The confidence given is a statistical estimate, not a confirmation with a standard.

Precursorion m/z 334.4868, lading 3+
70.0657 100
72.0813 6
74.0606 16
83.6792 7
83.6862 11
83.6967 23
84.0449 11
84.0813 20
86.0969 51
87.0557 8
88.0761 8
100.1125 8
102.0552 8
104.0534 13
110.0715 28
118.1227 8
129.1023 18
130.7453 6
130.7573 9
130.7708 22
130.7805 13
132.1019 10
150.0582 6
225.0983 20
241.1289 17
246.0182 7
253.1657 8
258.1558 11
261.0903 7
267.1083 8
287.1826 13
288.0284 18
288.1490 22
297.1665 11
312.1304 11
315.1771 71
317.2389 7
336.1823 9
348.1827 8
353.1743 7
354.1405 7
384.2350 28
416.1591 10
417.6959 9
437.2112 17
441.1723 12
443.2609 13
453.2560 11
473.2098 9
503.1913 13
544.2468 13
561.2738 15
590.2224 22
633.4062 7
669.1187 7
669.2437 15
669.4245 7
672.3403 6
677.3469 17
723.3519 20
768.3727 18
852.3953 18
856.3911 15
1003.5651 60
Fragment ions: immonium P = 70.07 | a1 = 74.06 | immonium E-H2O = 84.04 | immonium E = 102.06 | immonium M = 104.05 | immonium H = 110.07 | y1 = 150.06 | b2-NH3 = 241.13 | b2 = 258.16 | y2-H2O = 261.09 | a3 = 287.18 | b3-H2O = 297.17 | int SSH = 312.13 | b3 = 315.18 | b7-H2O 2+ = 353.17 | int SHE = 354.14 | y3 = 416.16 | b8-H2O 2+ = 417.70 | int SSHE = 441.17 | y4 = 503.19 | y5 = 590.22 | b7 = 723.35 | b8 = 852.40
Leading candidate: TRGPSSHEM (0.99)
Calculated mass: 1000.4396 Da; Intensity explained: 43%; Protein: Cleavage stimulation factor subunit 2 tau variant (CSTF2T, Q9H0L4); Location: 372-380; Precursor neutral mass: 1000.439 Da; Stretches of unproven order: T1-R2

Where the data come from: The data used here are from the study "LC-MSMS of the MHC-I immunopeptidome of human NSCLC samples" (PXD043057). Taxon: Homo sapiens. Experimental condition: material: lung tumor tissue; clinical group: non-small cell lung carcinoma; extract: MHC class I immunoprecipitation (W6/32), eluted peptides. Enzyme: none (no digestion step). Spectrometer: orbitrap.